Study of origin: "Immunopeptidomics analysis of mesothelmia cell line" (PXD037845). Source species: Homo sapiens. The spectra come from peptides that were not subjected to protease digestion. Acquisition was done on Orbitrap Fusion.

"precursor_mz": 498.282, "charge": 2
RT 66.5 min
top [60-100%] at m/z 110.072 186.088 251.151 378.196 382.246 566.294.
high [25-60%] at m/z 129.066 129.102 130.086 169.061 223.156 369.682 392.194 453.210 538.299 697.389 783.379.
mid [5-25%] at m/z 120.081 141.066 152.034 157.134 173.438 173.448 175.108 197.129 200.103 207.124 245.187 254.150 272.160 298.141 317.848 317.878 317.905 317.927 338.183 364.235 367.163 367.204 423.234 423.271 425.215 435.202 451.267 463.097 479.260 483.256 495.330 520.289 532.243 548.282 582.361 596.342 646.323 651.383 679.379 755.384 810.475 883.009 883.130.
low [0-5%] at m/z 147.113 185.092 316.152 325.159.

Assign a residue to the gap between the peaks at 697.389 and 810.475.
A residue mass of 113.084, that of leucine or isoleucine (L/I), matches the observed gap of 113.086.

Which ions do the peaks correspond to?
245.187 y2 | 382.246 y3 | 495.330 y4 | 582.361 y5 | 697.389 y6 | 810.475 y7 | 186.088 b2 | 364.235 y3-H2O | 679.379 y6-H2O | 169.061 b2-NH3 | 298.141 IDS-H2O internal | 316.152 IDS internal | 338.183 SIH internal | 451.267 SIHL internal | 453.210 DSIH internal | 110.072 imm. H

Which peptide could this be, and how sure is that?
1. GQIDSIHLL: 99%

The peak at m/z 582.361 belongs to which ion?
The peak at m/z 582.361 comes from y5, that is, the last 5 residues (SIHLL), charge 1+.

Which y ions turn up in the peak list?
y2, y3, y4, y5, y6 and y7.